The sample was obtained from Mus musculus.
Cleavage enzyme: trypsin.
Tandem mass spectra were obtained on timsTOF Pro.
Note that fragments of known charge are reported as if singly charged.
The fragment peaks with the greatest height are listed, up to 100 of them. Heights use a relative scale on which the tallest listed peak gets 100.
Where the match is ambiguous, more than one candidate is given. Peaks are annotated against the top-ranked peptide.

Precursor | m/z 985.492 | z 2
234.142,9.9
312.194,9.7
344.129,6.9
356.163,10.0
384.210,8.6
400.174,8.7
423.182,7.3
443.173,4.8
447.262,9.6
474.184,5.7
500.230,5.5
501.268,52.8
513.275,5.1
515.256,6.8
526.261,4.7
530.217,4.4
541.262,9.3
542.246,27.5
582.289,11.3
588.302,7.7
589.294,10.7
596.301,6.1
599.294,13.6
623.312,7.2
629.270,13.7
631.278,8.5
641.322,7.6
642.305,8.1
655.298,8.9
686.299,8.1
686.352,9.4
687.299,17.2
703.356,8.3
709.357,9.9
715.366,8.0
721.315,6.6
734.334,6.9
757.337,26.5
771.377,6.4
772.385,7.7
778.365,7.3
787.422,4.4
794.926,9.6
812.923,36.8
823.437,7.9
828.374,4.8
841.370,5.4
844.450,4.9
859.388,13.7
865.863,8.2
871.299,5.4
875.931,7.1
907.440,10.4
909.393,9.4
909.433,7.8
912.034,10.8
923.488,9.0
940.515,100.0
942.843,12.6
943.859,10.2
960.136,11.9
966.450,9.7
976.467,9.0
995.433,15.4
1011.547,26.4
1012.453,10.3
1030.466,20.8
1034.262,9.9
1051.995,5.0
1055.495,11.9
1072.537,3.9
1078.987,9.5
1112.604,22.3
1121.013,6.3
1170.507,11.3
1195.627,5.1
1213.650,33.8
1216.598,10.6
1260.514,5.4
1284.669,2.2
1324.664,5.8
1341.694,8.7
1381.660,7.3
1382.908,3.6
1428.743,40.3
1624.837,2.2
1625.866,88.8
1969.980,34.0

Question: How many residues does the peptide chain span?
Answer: It has 20 residues.

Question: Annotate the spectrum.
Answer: y4+ (501.268), y5+ (588.302), y9+ (940.515), y10+ (1011.547), y11+ (1112.604), y12+ (1213.650), y13+ (1284.669), y14+ (1341.694), y15+ (1428.743), y17+ (1624.837), y17++ (812.923), b4+ (443.173), b5+ (542.246), b6+ (629.270), b7+ (686.299), b8+ (757.337), b11+ (1030.466), y9-NH3+ (923.488), y12-H2O+ (1195.627), y14-NH3+ (1324.664), b11-H2O+ (1012.453), precursor-H2O++ (976.467), precursor+ (1969.980)

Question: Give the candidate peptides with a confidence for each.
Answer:
1. TDEPVSGATTAPAALSPQEK (very high)

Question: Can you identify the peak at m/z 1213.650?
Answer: At m/z 1213.650 the ion is y12+, which denotes the last 12 residues (TTAPAALSPQEK), charge 1+.

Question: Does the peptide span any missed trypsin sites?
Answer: Count: 0.

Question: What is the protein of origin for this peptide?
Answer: Tensin-1 (Tns1, E9Q0S6), residues 589 to 608.

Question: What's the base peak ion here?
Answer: The identity of the m/z 940.515 peak is y9+: the last 9 residues (PAALSPQEK), charge 1+.